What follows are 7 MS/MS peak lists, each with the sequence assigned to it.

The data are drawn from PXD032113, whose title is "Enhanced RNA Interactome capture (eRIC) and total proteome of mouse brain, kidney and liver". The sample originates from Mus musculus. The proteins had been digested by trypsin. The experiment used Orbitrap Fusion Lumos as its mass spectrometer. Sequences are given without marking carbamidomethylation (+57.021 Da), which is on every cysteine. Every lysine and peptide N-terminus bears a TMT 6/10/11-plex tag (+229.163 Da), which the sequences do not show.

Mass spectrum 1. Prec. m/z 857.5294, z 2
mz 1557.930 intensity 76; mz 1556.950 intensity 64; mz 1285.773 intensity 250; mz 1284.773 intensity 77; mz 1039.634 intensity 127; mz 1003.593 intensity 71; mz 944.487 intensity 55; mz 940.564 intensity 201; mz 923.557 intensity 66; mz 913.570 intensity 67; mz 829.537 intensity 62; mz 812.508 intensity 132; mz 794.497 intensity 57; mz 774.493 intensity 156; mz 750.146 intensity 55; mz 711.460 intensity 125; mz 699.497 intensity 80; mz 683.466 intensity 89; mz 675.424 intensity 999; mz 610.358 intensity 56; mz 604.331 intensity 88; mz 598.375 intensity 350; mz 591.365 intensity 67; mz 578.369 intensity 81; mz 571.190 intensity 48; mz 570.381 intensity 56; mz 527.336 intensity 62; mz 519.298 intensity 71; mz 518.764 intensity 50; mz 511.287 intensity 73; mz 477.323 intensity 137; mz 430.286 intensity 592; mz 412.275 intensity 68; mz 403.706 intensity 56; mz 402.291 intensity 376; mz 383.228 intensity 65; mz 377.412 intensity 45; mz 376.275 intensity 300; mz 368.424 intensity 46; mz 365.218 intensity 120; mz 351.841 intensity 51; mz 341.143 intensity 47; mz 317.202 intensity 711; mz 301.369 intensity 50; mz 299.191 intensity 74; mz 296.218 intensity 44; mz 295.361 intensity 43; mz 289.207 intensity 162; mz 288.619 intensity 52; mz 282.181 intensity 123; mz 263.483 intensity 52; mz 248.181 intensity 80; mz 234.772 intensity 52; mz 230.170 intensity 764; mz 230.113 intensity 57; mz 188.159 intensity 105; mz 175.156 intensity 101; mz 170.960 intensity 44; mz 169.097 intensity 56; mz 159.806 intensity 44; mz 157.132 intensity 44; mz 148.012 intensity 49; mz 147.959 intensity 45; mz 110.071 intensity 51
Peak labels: 376.275 (y1 +K), 477.323 (y2 +T), 578.369 (y3 +T), 675.424 (y4 +P), 774.493 (y5 +V), 1003.593 (y7 +TQ), 1284.773 (y10 +PAL), 317.202 (b1 +S), 430.286 (b2 +L), 527.336 (b3 +P), 598.375 (b4 +A), 711.460 (b5 +L), 812.508 (b6 +T), 940.564 (b7 +Q), 1039.634 (b8 +V), 412.275 (b2-H2O), 794.497 (b6-H2O), 289.207 (a1), 402.291 (a2), 570.381 (a4), 683.466 (a5), 169.097 (internal-PA), 230.113 (internal-TQ), 282.181 (internal-LPA), 383.228 (internal-PALT), 511.287 (internal-PALTQ), 610.358 (internal-PALTQV), 230.170 (tag ion)
Candidate peptides:
1. SLPALTQVPTTK (0.99)
Source protein: La-related protein 4B (Larp4b, Q6A0A2) | Residues: 41-52 | Precursor neutral mass: 1713.044 Da

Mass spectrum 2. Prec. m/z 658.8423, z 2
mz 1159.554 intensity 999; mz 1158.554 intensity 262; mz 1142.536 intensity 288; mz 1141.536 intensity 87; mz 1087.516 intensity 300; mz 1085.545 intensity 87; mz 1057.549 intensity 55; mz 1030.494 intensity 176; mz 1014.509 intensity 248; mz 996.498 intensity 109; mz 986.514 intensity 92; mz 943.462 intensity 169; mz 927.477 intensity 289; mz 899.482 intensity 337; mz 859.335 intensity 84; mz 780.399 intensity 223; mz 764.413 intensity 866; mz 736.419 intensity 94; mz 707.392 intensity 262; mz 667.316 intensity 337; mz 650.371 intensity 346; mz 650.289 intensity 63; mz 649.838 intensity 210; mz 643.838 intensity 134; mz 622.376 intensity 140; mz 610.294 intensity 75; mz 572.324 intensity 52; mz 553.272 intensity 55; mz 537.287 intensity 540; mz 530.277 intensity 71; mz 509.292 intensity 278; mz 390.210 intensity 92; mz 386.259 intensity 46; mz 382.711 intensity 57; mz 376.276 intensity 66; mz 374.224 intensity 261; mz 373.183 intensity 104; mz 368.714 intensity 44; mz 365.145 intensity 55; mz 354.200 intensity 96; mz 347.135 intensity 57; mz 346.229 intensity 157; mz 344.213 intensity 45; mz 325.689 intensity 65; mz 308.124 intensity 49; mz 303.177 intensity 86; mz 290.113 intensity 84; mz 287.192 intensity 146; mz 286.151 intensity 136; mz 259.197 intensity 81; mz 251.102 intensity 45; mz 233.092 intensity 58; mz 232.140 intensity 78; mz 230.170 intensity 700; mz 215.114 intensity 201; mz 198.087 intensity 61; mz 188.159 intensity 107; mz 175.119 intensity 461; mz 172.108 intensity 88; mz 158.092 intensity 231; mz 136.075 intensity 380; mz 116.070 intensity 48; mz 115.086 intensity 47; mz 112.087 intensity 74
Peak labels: 175.119 (y1 +R), 232.140 (y2 +G), 303.177 (y3 +A), 390.210 (y4 +S), 553.272 (y5 +Y), 610.294 (y6 +G), 667.316 (y7 +G), 780.399 (y8 +L), 943.462 (y9 +Y), 1030.494 (y10 +S), 287.192 (b1 +G), 374.224 (b2 +S), 537.287 (b3 +Y), 650.371 (b4 +L), 707.392 (b5 +G), 764.413 (b6 +G), 927.477 (b7 +Y), 1014.509 (b8 +S), 1085.545 (b9 +A), 158.092 (y1-NH3), 215.114 (y2-NH3), 286.151 (y3-NH3), 373.183 (y4-NH3), 650.289 (y7-NH3), 996.498 (b8-H2O), 259.197 (a1), 346.229 (a2), 509.292 (a3), 622.376 (a4), 736.419 (a6), 899.482 (a7), 986.514 (a8), 1057.549 (a9), 649.838 (precursor-H2O^2), 233.092 (internal-SY-H2O), 251.102 (internal-SY), 290.113 (internal-GYS-H2O), 308.124 (internal-GYS), 365.145 (internal-GGYS), 112.087 (imm(R-NH3)), 136.075 (imm(Y)), 230.170 (tag ion)
Candidate peptides:
1. GSYLGGYSAGR (0.99)
Source protein: RNA-binding protein 47 (Rbm47, Q91WT8) | Residues: 397-407 | Precursor neutral mass: 1315.670 Da

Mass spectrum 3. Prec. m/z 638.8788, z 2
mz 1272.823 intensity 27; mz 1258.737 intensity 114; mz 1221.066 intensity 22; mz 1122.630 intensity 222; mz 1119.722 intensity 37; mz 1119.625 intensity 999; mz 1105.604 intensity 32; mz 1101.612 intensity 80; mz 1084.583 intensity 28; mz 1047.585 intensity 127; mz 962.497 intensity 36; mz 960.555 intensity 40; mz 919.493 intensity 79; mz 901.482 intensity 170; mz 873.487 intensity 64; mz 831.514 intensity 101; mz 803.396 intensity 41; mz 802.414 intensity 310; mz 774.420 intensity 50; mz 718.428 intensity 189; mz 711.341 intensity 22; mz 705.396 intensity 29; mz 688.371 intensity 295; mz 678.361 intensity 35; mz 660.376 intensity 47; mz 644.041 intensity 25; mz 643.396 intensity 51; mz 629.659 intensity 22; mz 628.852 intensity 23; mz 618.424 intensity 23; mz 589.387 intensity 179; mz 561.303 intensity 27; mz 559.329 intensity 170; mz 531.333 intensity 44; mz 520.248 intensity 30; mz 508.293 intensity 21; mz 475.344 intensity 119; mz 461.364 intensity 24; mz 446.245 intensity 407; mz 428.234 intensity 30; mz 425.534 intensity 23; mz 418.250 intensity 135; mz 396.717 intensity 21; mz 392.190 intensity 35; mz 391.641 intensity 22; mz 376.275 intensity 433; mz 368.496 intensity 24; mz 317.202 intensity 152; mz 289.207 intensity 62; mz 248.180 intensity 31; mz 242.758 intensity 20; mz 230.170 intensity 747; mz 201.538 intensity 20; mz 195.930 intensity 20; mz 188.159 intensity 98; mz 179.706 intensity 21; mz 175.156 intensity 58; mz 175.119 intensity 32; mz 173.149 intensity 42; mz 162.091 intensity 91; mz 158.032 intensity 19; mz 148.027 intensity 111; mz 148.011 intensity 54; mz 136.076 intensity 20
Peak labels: 376.275 (y1 +K), 475.344 (y2 +V), 589.387 (y3 +N), 718.428 (y4 +E), 831.514 (y5 +I), 960.555 (y6 +E), 317.202 (b1 +S), 446.245 (b2 +E), 559.329 (b3 +I), 688.371 (b4 +E), 802.414 (b5 +N), 901.482 (b6 +V), 428.234 (b2-H2O), 289.207 (a1), 418.250 (a2), 531.333 (a3), 660.376 (a4), 774.420 (a5), 873.487 (a6), 230.170 (tag ion)
Candidate peptides:
1. SEIENVK (0.99)
Precursor neutral mass: 1275.743 Da

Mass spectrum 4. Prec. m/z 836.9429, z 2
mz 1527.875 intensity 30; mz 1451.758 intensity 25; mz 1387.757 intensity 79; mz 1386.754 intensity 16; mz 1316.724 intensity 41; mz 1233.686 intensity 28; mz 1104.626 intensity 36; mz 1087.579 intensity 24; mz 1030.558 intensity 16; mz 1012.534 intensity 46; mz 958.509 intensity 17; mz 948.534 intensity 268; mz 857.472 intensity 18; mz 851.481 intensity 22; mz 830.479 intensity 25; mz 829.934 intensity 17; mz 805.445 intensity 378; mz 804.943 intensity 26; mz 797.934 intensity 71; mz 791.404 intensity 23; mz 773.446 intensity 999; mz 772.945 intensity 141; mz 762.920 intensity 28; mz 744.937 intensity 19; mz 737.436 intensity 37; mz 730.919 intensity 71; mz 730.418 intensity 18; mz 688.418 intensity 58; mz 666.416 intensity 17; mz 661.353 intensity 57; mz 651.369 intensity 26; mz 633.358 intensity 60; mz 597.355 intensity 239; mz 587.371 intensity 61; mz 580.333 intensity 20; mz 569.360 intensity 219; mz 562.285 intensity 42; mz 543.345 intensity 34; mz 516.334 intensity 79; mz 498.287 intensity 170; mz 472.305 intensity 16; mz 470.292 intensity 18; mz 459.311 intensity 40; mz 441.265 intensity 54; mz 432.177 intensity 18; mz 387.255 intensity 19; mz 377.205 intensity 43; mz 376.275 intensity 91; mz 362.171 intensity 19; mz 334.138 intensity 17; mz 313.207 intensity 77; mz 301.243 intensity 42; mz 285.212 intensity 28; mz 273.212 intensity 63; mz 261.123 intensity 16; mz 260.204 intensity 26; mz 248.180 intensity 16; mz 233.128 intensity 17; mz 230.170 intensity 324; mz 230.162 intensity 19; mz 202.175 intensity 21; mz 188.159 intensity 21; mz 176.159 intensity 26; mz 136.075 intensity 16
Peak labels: 376.275 (y1 +K), 580.333 (y3 +GM(ox)), 651.369 (y4 +A), 1012.534 (y7 +PYT), 377.205 (b1 +M(ox)), 562.285 (b3 +QG), 661.353 (b4 +V), 459.311 (y2-CH4SO), 516.334 (y3-CH4SO), 587.371 (y4-CH4SO), 633.358 (y4-H2O), 688.418 (y5-CH4SO), 851.481 (y6-CH4SO), 948.534 (y7-CH4SO), 1104.626 (y9-CH4SO), 441.265 (b2-CH4SO), 498.287 (b3-CH4SO), 597.355 (b4-CH4SO), 857.472 (b6-CH4SO), 804.943 (precursor-CH4SO^2), 136.075 (imm(Y)), 230.170 (tag ion)
Candidate peptides:
1. M(ox)QGVPYTAGM(ox)K (0.90)
Source protein: Epithelial splicing regulatory protein 2 (Esrp2, Q8K0G8) | Residues: 668-678 | Precursor neutral mass: 1671.871 Da

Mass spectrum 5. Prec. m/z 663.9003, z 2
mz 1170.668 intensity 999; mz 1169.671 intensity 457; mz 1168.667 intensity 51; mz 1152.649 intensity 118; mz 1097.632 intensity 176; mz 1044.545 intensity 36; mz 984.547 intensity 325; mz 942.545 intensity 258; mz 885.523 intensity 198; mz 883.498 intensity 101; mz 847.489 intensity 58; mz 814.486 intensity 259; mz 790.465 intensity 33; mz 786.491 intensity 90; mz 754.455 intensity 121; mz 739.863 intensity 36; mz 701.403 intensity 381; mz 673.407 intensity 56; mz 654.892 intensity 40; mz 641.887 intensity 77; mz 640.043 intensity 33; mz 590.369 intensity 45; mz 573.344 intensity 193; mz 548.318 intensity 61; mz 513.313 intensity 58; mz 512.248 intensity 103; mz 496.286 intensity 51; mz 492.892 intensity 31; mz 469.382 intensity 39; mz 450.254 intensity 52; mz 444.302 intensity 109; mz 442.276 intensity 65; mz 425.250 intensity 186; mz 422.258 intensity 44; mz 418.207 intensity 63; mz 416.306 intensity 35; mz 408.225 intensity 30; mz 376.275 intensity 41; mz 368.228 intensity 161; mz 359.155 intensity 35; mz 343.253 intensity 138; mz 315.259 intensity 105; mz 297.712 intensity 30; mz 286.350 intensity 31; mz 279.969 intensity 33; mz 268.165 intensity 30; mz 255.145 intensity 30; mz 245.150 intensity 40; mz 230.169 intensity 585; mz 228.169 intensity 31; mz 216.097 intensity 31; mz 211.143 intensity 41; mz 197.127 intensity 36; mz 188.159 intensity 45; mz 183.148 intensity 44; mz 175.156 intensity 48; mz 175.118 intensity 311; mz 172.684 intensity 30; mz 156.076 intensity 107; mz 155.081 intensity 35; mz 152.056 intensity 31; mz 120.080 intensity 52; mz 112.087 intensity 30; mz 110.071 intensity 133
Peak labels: 175.118 (y1 +R), 442.276 (y4 +GPL), 513.313 (y5 +A), 754.455 (y7 +QL), 883.498 (y8 +E), 984.547 (y9 +T), 343.253 (b1 +L), 444.302 (b2 +T), 573.344 (b3 +E), 701.403 (b4 +Q), 814.486 (b5 +L), 885.523 (b6 +A), 942.545 (b7 +G), 368.228 (y3-NH3), 425.250 (y4-NH3), 496.286 (y5-NH3), 315.259 (a1), 416.306 (a2), 673.407 (a4), 786.491 (a5), 654.892 (precursor-H2O^2), 155.081 (internal-GP), 183.148 (internal-PL-CO), 211.143 (internal-PL), 268.165 (internal-GPL), 359.155 (internal-TEQ), 112.087 (imm(R-NH3)), 230.169 (tag ion)
Candidate peptides:
1. LTEQLAGPLR (0.99)
Precursor neutral mass: 1325.786 Da

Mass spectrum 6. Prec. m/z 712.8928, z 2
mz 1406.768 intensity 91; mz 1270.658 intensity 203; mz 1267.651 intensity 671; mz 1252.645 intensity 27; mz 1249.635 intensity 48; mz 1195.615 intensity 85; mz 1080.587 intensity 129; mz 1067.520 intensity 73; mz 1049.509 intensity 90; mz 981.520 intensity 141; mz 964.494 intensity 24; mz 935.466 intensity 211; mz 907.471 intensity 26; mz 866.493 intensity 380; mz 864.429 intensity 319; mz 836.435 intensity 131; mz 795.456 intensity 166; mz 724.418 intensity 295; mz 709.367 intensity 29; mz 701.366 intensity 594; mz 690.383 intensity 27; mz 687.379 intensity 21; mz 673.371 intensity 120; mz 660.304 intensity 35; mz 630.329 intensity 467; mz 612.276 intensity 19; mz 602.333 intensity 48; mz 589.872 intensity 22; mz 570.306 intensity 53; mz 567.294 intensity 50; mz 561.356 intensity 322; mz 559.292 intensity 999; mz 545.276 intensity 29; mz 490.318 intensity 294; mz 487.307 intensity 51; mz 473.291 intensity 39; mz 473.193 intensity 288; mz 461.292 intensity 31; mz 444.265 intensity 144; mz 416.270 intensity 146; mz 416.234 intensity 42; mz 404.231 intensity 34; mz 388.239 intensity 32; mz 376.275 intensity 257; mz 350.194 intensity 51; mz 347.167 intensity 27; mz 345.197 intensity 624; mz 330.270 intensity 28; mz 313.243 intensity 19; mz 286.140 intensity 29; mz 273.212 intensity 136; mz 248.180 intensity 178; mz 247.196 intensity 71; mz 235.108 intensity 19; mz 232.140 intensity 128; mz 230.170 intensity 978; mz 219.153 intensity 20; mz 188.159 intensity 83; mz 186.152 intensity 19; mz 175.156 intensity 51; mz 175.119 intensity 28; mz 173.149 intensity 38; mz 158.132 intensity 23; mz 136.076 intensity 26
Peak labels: 376.275 (y1 +K), 490.318 (y2 +N), 561.356 (y3 +A), 724.418 (y4 +Y), 795.456 (y5 +A), 866.493 (y6 +A), 981.520 (y7 +D), 1080.587 (y8 +V), 345.197 (b1 +D), 444.265 (b2 +V), 559.292 (b3 +D), 630.329 (b4 +A), 701.366 (b5 +A), 864.429 (b6 +Y), 935.466 (b7 +A), 1049.509 (b8 +N), 473.291 (y2-NH3), 964.494 (y7-NH3), 416.270 (a2), 602.333 (a4), 673.371 (a5), 836.435 (a6), 907.471 (a7), 235.108 (internal-AY), 286.140 (internal-VDA), 136.076 (imm(Y)), 230.170 (tag ion)
Candidate peptides:
1. DVDAAYANK (0.99)
Source protein: Keratin, type II cytoskeletal 71 (Krt71, Q9R0H5) | Residues: 241-249 | Precursor neutral mass: 1423.771 Da

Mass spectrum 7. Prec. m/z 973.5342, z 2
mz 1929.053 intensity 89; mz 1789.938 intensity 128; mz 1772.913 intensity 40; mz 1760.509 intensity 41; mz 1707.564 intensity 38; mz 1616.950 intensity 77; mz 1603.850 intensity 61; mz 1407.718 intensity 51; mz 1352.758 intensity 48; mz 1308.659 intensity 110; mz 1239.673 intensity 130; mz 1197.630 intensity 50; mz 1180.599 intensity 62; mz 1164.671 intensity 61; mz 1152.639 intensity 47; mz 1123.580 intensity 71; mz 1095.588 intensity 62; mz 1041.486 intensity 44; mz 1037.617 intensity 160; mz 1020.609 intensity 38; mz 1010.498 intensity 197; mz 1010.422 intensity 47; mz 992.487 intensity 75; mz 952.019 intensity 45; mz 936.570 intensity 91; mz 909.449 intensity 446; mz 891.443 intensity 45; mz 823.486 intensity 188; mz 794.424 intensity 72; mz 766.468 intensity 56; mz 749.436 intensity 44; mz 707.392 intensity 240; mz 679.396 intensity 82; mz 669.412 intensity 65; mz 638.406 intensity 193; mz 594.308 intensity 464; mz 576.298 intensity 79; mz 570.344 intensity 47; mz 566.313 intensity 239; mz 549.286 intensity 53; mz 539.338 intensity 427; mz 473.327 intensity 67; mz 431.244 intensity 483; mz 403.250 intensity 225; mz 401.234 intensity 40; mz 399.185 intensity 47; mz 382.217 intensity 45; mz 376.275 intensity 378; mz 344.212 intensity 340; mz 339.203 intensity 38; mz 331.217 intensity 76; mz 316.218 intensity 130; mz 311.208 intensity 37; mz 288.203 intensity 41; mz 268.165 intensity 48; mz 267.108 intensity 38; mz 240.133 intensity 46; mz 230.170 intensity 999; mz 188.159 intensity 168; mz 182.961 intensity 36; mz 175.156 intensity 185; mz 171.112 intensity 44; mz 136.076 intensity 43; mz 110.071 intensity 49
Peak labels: 376.275 (y1 +K), 539.338 (y2 +Y), 638.406 (y3 +V), 766.468 (y4 +Q), 823.486 (y5 +G), 936.570 (y6 +L), 1037.617 (y7 +T), 1152.639 (y8 +D), 1239.673 (y9 +S), 1352.758 (y10 +I), 344.212 (b1 +N), 431.244 (b2 +S), 594.308 (b3 +Y), 707.392 (b4 +I), 794.424 (b5 +S), 909.449 (b6 +D), 1010.498 (b7 +T), 1123.580 (b8 +L), 1180.599 (b9 +G), 1308.659 (b10 +Q), 1407.718 (b11 +V), 749.436 (y4-NH3), 576.298 (b3-H2O), 891.443 (b6-H2O), 992.487 (b7-H2O), 316.218 (a1), 403.250 (a2), 566.313 (a3), 679.396 (a4), 1095.588 (a8), 171.112 (internal-LG), 136.076 (imm(Y)), 230.170 (tag ion)
Candidate peptides:
1. NSYISDTLGQVYK (0.99)
Precursor neutral mass: 1945.054 Da